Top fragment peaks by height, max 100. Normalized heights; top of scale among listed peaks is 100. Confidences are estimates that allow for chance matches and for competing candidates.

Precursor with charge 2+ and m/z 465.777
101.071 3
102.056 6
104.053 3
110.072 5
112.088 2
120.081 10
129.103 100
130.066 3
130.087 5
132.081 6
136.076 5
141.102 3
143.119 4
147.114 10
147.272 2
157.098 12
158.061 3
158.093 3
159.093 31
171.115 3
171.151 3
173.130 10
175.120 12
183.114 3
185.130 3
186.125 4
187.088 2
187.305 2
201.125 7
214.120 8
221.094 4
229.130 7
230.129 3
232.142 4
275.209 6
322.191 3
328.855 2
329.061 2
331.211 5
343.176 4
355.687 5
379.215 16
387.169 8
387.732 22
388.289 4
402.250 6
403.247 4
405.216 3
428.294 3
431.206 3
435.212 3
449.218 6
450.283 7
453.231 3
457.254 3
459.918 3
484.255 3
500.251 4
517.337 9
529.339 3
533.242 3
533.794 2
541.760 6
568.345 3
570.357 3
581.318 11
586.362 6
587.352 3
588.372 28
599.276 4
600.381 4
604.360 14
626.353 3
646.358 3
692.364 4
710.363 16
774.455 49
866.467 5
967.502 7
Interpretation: GVWAELKK (0.99)
Modifications: none | Molecular formula: C44H71N11O11 | Monoisotopic mass: 929.5335 Da | Explained intensity: 52% | Protein: Protein translocase subunit SecE (secE, A0A8S0XV98) | Taxon: Acididesulfobacillus acetoxydans
Assigned peaks:
* 147.114 = y1
* 275.209 = y2
* 388.289 = y3
* 517.337 = y4
* 588.372 = y5
* 774.455 = y6
* 387.732 = y6 2+
* 157.098 = b2
* 343.176 = b3
* 130.087 = y1-NH3
* 570.357 = y5-H2O
* 379.215 = y6-NH3 2+
* 129.103 = a2
* 387.169 = internal WAE
* 500.251 = internal WAEL
* 102.056 = imm E
* 159.093 = imm W
Probably co-isolated: KTVVTGVEMFRK, 3+, precursor 465.60. Ions: y3 450.283, b5 529.339, b6 586.362, y5 710.363, y8 967.502

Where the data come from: The sample originates from Acididesulfobacillus acetoxydans. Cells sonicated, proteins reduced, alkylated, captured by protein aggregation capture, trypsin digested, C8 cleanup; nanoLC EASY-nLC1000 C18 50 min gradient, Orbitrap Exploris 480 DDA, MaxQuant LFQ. Sample details: strain: DSM 29876; material: cells; medium: anoxic basal medium with glycerol and yeast extract; time: mid-exponential phase; treatment: sulfate as electron acceptor (20 mM sulfate). Proteolysis was carried out with trypsin. Which instrument and fragmentation? Orbitrap Exploris 480 and HCD.